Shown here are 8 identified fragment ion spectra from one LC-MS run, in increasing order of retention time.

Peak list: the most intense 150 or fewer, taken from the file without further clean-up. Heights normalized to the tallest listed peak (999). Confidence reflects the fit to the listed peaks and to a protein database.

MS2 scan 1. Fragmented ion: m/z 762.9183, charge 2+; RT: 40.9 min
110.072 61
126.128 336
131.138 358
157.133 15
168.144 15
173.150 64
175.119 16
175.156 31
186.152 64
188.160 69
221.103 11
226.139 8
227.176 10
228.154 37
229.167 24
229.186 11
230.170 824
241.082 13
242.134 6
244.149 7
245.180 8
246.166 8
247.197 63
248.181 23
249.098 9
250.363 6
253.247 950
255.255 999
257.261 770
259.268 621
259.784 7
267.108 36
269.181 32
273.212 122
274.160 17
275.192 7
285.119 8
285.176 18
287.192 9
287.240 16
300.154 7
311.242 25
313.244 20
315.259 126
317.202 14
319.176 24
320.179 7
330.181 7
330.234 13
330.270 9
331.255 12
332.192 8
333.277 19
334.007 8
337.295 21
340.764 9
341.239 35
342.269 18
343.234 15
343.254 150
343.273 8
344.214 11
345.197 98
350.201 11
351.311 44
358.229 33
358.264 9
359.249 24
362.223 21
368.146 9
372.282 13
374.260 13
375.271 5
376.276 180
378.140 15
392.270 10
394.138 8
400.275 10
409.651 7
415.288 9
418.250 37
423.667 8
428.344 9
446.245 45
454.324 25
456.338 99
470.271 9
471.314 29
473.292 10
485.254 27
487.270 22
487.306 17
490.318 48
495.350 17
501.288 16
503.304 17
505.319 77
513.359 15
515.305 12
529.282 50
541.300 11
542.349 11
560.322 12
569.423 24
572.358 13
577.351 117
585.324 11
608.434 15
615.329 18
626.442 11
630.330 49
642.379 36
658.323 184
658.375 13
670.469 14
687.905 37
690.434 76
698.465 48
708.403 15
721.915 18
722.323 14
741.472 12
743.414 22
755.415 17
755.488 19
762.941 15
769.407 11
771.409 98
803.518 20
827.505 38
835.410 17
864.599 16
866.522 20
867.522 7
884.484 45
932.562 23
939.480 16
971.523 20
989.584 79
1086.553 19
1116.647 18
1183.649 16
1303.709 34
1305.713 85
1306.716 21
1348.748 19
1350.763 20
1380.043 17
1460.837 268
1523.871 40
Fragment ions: 126.13 reporter, 131.14 reporter, 230.17 whole tag, 317.20 a1+, 345.20 b1+, 358.26 y1-H2O+, 359.25 y1-NH3+, 376.28 y1+, 418.25 a2+, 446.25 b2+, 473.29 y2-NH3+, 490.32 y2+, 529.28 b3-CH4SO+, 560.32 y3-NH3+, 577.35 y3+, 658.32 b4-CH4SO+, 690.43 y4+, 722.32 b4+, 771.41 b5-CH4SO+, 803.52 y5+, 835.41 b5+, 932.56 y6+, 971.52 b7-CH4SO+, 1116.65 y8-CH4SO+
ID: [TMT6plex]-DTM[Oxidation]EIISNK[TMT6plex]
Confidence: fairly high, 90%
Other contenders: none in contention
Error: -3.3 ppm
Precursor neutral mass: 1523.822 Da

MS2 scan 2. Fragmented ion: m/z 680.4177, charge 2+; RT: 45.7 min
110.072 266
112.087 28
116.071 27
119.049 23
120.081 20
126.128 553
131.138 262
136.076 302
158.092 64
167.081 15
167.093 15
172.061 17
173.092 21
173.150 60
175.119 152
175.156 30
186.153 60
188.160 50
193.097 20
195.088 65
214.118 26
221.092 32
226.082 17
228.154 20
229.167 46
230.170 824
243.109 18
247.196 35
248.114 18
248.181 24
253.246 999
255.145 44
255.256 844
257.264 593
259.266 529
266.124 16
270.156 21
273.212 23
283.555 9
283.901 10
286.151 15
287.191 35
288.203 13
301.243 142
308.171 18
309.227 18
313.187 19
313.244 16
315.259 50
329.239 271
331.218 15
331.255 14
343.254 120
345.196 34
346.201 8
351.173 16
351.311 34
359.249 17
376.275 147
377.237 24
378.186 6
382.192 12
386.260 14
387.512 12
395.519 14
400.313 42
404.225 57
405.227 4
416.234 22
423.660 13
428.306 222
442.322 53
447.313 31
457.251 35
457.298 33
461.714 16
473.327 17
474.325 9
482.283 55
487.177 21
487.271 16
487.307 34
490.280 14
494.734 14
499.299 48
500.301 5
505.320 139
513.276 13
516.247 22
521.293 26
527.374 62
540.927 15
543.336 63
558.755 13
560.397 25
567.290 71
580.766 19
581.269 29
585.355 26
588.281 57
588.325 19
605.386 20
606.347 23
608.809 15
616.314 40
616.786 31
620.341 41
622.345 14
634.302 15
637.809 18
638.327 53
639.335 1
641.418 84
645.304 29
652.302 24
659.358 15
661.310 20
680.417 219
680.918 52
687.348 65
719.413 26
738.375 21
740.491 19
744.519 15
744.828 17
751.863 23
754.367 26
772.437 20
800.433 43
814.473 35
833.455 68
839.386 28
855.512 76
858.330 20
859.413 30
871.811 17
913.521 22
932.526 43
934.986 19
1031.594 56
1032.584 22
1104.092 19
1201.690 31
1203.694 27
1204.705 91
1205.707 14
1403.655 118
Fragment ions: 126.13 reporter, 131.14 reporter, 230.17 whole tag, 287.19 b1+, 359.25 y1-NH3+, 376.28 y1+, 416.23 b2+, 447.31 y2+, 487.27 b3+, 560.40 y3+, 616.31 b4+, 659.36 a5+, 680.42 parent++, 680.92 parent++ 13C, 687.35 b5+, 744.52 y5+, 772.44 a6+, 800.43 b6+, 913.52 b7+
ID: [TMT6plex]-GEAEAIIAK[TMT6plex]
Confidence: fairly high, 90%
Other contenders: none in contention
Error: +2.5 ppm
Precursor neutral mass: 1358.821 Da

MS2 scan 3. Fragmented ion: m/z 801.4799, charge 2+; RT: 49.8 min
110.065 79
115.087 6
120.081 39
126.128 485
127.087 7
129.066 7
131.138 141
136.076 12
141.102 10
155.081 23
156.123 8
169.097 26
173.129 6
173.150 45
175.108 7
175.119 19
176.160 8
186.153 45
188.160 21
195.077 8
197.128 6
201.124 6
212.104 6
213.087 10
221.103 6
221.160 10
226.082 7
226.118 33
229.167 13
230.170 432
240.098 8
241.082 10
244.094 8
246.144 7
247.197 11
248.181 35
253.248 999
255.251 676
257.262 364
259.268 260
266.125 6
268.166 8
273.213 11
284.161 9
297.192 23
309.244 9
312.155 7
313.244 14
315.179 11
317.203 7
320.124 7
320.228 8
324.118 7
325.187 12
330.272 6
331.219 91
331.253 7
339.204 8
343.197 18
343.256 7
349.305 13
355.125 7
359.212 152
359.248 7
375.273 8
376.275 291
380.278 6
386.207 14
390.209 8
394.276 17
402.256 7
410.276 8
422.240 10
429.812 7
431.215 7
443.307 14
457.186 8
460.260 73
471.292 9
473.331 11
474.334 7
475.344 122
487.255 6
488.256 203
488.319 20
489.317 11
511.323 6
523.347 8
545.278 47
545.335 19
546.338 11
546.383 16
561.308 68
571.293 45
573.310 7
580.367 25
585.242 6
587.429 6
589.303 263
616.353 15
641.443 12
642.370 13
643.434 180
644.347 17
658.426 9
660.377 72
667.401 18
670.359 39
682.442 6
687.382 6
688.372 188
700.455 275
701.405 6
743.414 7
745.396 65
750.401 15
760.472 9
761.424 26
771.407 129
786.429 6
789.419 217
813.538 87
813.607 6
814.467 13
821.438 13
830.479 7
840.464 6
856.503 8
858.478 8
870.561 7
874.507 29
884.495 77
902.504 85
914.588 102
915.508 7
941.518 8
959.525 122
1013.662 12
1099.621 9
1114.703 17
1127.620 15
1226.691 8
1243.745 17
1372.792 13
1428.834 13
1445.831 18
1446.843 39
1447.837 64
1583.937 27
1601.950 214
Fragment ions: 126.13 reporter, 127.09 internal GP-CO, 131.14 reporter, 141.10 internal PA-CO, 155.08 internal GP, 169.10 internal PA, 173.13 internal TV-CO, 201.12 internal TV, 226.12 internal GPA, 230.17 whole tag, 268.17 internal LGP, 325.19 internal GPAV, 331.22 a1+, 339.20 internal LGPA, 359.21 b1+, 359.25 y1-NH3+, 376.28 y1+, 431.22 internal ETVT, 460.26 a2+, 475.34 y2+, 488.26 b2+, 546.38 y3+, 561.31 a3+, 571.29 b3-H2O+, 589.30 b3+, 643.43 y4+, 660.38 a4+, 670.36 b4-H2O+, 688.37 b4+, 700.46 y5+, 761.42 a5+, 771.41 b5-H2O+, 789.42 b5+, 813.54 y6+, 874.51 a6+, 884.50 b6-H2O+, 902.50 b6+, 914.59 y7+, 941.52 b7-H2O+, 959.53 b7+, 1013.66 y8+, 1099.62 a9+, 1114.70 y9+, 1127.62 b9+, 1226.69 b10+, 1243.75 y10+, 1601.95 parent+
ID: [TMT6plex]-EETVTLGPAVK[TMT6plex]
Confidence: high, 99%
Other contenders: none in contention
Error: +0.7 ppm
Precursor neutral mass: 1600.945 Da

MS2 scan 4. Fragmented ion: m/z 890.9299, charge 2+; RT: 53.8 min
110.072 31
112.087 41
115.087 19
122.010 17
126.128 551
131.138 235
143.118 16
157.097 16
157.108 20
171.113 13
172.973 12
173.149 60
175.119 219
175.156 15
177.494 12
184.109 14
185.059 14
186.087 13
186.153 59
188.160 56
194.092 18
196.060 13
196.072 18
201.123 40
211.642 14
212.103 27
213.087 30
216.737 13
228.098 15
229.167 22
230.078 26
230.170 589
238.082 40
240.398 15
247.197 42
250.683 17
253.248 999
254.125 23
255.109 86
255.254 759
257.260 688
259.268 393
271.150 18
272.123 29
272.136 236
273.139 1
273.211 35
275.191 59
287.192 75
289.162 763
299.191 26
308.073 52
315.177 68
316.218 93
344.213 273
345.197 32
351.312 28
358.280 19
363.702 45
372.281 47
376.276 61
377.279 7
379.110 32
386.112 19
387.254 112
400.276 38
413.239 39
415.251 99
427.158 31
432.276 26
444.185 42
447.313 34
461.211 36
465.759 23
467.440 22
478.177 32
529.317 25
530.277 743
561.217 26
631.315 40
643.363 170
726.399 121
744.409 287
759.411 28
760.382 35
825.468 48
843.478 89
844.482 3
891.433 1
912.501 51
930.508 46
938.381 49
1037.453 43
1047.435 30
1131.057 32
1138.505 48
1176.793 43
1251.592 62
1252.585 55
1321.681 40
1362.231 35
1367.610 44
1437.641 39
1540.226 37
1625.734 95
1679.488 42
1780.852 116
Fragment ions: 112.09 imm. R-NH3, 126.13 reporter, 131.14 reporter, 157.11 y1-H2O+, 175.12 y1+, 230.17 whole tag, 271.15 y2-H2O+, 272.12 internal VGD, 272.14 y2-NH3+, 273.14 y2-NH3+ 13C, 289.16 y2+, 308.07 internal SC[+45.9877]A, 316.22 a1+, 344.21 b1+, 379.11 internal SC[+45.9877]AA, 387.25 a2+, 415.25 b2+, 444.19 y4-NH3+, 461.21 y4+, 530.28 b3+, 631.32 y6+, 643.36 b4+, 726.40 b5-H2O+, 744.41 b5+, 825.47 b6-H2O+, 843.48 b6+, 844.48 b6+ 13C, 912.50 b7-H2O+, 930.51 b7+, 938.38 y9+, 1037.45 y10+, 1138.51 y11+, 1251.59 y12+, 1252.59 y12+ 13C, 1437.64 y14+, 1780.85 parent+
ID: [+229.1629]-NADITVSC[+45.9877]AAVGDNR
Confidence: fairly high, 90%
Other contenders: none in contention
Precursor neutral mass: 1779.845 Da

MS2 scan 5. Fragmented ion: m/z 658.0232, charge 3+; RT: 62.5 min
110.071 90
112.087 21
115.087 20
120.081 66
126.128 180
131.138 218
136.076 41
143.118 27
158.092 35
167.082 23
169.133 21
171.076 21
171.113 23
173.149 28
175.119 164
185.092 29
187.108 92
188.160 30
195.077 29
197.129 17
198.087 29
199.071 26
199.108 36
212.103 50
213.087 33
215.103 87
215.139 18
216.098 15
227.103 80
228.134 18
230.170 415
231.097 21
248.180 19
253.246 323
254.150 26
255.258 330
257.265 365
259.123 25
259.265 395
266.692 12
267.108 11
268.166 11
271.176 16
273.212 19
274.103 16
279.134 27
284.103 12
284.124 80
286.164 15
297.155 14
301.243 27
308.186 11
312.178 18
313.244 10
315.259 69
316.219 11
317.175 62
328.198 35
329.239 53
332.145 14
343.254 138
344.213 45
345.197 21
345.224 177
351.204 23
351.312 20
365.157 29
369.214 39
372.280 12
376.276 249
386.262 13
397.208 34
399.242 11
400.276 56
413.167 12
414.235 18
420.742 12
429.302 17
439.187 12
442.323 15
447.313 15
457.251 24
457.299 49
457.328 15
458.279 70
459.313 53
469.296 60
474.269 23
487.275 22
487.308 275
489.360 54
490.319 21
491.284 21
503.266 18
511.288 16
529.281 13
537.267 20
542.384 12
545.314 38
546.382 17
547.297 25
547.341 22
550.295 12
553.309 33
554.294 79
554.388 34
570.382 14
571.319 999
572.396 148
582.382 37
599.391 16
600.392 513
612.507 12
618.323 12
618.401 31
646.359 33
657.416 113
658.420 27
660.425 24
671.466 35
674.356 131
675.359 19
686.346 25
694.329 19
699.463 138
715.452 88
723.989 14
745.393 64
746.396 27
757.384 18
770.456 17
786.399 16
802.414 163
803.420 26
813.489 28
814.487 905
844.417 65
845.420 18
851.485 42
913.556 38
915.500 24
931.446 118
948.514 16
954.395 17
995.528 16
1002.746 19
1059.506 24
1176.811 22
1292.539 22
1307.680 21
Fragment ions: 112.09 imm. R-NH3, 126.13 reporter, 131.14 reporter, 143.12 internal GL-CO, 158.09 y1-NH3+, 171.11 internal GL, 175.12 y1+, 185.09 internal DP-CO, 187.11 internal VD-CO, 198.09 internal QS-H2O, 199.11 internal PE-CO, 213.09 internal DP, 215.10 internal VD, 216.10 internal QS, 227.10 internal PE, 228.13 internal VQ, 230.17 whole tag, 271.18 y2-NH3+, 274.10 internal SAD, 284.12 internal ADP, 286.16 y5++, 315.26 a1+, 328.20 y3-NH3+, 343.25 b1+, 345.22 y3+, 372.28 a2+, 397.21 internal PEGL, 400.28 b2+, 413.17 internal ADPE, 459.31 a3+, 469.30 b3-H2O+, 474.27 y4+, 487.31 b3+, 553.31 y5-H2O+, 554.29 y5-NH3+, 571.32 y5+, 572.40 a4+, 582.38 b4-H2O+, 600.39 b4+, 671.47 a5+, 686.35 y6+, 699.46 b5+, 757.38 y7+, 814.49 b6+, 844.42 y8+, 845.42 y8+ 13C, 913.56 b7+, 931.45 y9+, 1059.51 y10+
ID: [TMT6plex]-IGSLVDVQSSADPEGLR
Confidence: high, 99%
Other contenders: none in contention
Error: +0.1 ppm
Precursor neutral mass: 1971.048 Da

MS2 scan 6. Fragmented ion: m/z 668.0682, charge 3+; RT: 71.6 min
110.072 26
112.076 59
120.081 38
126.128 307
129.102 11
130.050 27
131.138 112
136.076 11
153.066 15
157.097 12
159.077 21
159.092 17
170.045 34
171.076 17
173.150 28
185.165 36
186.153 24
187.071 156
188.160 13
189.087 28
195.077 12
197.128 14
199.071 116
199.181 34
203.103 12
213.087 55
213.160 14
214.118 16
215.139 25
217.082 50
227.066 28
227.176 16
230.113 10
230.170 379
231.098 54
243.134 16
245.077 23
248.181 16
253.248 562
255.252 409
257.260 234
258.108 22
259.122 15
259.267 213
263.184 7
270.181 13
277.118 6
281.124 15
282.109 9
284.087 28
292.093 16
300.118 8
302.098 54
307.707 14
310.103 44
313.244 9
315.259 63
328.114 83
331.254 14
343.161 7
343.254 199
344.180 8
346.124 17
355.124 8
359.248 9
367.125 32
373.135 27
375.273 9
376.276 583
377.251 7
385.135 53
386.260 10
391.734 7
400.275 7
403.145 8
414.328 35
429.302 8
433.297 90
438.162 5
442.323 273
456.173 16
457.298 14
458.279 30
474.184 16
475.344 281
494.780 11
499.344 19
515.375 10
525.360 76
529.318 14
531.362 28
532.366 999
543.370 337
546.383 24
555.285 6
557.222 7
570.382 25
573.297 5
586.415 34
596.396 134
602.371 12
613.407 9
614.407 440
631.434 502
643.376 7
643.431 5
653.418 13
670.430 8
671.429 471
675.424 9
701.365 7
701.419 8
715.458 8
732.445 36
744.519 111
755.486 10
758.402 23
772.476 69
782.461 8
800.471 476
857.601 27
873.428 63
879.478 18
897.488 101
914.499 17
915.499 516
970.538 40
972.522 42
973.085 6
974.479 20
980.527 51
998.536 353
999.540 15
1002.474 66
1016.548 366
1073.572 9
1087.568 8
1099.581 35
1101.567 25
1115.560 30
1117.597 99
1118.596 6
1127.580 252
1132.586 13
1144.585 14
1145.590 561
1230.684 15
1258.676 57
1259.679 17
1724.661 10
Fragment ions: 126.13 reporter, 129.10 internal VG-CO, 131.14 reporter, 157.10 internal VG, 159.08 internal GE-CO, 185.17 internal LV-CO, 187.07 internal GE, 189.09 internal DT-CO, 199.07 internal DT-H2O, 199.18 internal LL-CO, 203.10 internal TE-CO, 213.09 internal TE-H2O, 213.16 internal LV, 215.14 internal EL-CO, 217.08 internal DT, 227.07 internal ED-H2O, 227.18 internal LL, 230.11 internal TAG, 230.17 whole tag, 231.10 internal TE, 243.13 internal EL, 245.08 internal ED, 258.11 internal AGE, 270.18 internal LVG, 284.09 internal GED-H2O, 302.10 internal GED, 307.71 y4-NH3++, 315.26 a1+, 328.11 internal EDT-H2O, 343.25 b1+, 344.18 internal TEL, 346.12 internal EDT, 359.25 y1-NH3+, 373.14 internal AGED, 376.28 y1+, 403.15 internal GEDT, 414.33 a2+, 429.30 y6++, 442.32 b2+, 475.34 y2+, 515.38 a3+, 525.36 b3-H2O+, 532.37 y3+, 543.37 b3+, 586.42 a4+, 596.40 b4-H2O+, 614.41 b4+, 631.43 y4+, 643.43 a5+, 653.42 b5-H2O+, 671.43 b5+, 744.52 y5+, 772.48 a6+, 782.46 b6-H2O+, 800.47 b6+, 857.60 y6+, 897.49 b7-H2O+, 915.50 b7+, 998.54 b8-H2O+, 999.54 b8-H2O+ 13C, 1016.55 b8+, 1117.60 a9+, 1118.60 a9+ 13C, 1127.58 b9-H2O+, 1145.59 b9+, 1230.68 a10+, 1258.68 b10+, 1259.68 b10+ 13C
ID: [TMT6plex]-LVTAGEDTELLVGVK[TMT6plex]
Confidence: high, 99%
Other contenders: none in contention
Error: +3.2 ppm
Precursor neutral mass: 2001.183 Da

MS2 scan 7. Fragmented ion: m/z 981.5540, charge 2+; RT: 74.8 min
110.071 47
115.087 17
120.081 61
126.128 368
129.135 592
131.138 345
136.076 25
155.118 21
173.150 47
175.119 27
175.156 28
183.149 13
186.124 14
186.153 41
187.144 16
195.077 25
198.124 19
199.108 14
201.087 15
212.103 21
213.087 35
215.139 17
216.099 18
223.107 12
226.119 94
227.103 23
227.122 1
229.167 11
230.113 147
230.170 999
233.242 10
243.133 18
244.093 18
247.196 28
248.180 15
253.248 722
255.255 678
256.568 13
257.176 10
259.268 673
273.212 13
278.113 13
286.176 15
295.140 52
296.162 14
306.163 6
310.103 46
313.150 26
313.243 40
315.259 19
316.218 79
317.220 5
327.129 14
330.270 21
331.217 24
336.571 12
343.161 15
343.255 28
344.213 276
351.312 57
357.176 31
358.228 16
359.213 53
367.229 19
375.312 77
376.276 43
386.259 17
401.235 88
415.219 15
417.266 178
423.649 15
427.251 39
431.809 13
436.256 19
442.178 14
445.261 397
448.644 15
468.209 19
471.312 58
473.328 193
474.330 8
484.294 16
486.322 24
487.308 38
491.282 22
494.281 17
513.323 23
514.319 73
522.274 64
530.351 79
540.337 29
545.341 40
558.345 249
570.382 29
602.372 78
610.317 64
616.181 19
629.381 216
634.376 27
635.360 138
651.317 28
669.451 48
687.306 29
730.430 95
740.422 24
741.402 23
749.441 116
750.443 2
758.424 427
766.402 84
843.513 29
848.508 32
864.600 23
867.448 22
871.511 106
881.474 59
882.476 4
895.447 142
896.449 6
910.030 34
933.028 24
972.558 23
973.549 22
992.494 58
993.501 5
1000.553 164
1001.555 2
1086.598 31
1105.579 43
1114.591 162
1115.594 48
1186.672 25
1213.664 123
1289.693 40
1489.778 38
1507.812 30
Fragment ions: 120.08 imm. F, 126.13 reporter, 129.14 reporter, 131.14 reporter, 230.17 whole tag, 286.18 internal TIA, 316.22 a1+, 317.22 a1+ 13C, 343.16 internal ENV, 344.21 b1+, 357.18 internal IEN, 415.22 internal TIAE, 417.27 a2+, 427.25 b2-H2O+, 445.26 b2+, 473.33 y2+, 474.33 y2+ 13C, 530.35 a3+, 540.34 b3-H2O+, 558.35 b3+, 602.37 y3+, 629.38 b4+, 634.38 internal FEK[TMT6plex], 730.43 a5+, 740.42 b5-H2O+, 741.40 b5-NH3+, 749.44 y4+, 750.44 y4+ 13C, 758.42 b5+, 843.51 a6+, 848.51 y5+, 871.51 b6+, 972.56 a7+, 1000.55 b7+, 1001.56 b7+ 13C, 1086.60 a8+, 1114.59 b8+, 1115.59 b8+ 13C, 1186.67 y8-H2O+, 1213.66 b9+, 1489.78 b11+
ID: [TMT6plex]-NTIAEIENVFEK[TMT6plex]P
Confidence: high, 99%
Other contenders: none in contention
Error: +3.0 ppm
Precursor neutral mass: 1961.093 Da

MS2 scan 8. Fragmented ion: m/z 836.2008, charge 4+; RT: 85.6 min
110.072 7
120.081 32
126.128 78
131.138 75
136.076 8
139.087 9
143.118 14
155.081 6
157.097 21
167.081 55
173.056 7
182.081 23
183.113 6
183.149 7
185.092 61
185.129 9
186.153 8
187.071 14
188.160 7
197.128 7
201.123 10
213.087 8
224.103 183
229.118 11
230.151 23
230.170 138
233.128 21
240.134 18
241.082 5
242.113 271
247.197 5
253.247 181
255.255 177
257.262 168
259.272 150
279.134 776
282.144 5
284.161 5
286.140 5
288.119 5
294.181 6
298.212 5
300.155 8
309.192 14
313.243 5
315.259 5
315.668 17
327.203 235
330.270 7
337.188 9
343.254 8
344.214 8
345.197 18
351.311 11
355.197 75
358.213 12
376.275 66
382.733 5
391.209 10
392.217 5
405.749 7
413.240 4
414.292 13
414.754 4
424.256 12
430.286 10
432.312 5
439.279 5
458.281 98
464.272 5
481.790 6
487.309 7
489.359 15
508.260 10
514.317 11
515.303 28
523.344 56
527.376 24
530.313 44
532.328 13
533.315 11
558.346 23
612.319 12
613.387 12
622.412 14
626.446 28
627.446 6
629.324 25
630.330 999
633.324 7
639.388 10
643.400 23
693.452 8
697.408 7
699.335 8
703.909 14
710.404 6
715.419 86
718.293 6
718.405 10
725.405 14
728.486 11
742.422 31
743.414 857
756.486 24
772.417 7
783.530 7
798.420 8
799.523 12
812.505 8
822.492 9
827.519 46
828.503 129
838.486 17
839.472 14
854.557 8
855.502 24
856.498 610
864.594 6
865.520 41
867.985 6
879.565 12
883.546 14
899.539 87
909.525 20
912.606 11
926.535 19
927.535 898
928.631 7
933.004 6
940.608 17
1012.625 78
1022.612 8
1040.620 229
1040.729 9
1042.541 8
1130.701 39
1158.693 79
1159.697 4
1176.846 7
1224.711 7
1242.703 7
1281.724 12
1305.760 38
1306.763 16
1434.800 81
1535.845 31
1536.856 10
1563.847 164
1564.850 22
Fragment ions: 120.08 imm. F, 126.13 reporter, 131.14 reporter, 136.08 imm. Y, 230.17 whole tag, 345.20 b1+, 376.28 y1+, 424.26 b3-H2O++, 481.79 b4++, 508.26 b2+, 523.34 y2+, 530.31 b5++, 622.41 y3+, 693.45 y4+, 822.49 y5+, 865.52 b3+, 1130.70 a6+, 1158.69 b6+, 1159.70 b6+ 13C, 1305.76 b7+, 1306.76 b7+ 13C, 1434.80 b8+, 1535.85 a9+, 1536.86 a9+ 13C, 1563.85 b9+, 1564.85 b9+ 13C
ID: [TMT6plex]-DYK[TMT6plex]PPVFEEIGETNLDDVEAVFK[TMT6plex]
Confidence: fairly high, 90%
Other contenders: none in contention
Error: +1.6 ppm
Precursor neutral mass: 3340.774 Da

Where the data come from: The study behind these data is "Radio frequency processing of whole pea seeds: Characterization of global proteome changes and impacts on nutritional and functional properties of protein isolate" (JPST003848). The sample derives from Lathyrus oleraceus subsp. oleraceus. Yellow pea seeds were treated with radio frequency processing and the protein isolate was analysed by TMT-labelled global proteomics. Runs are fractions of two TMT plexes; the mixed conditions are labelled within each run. Peptides were generated by digestion with trypsin. Spectra from Q Exactive.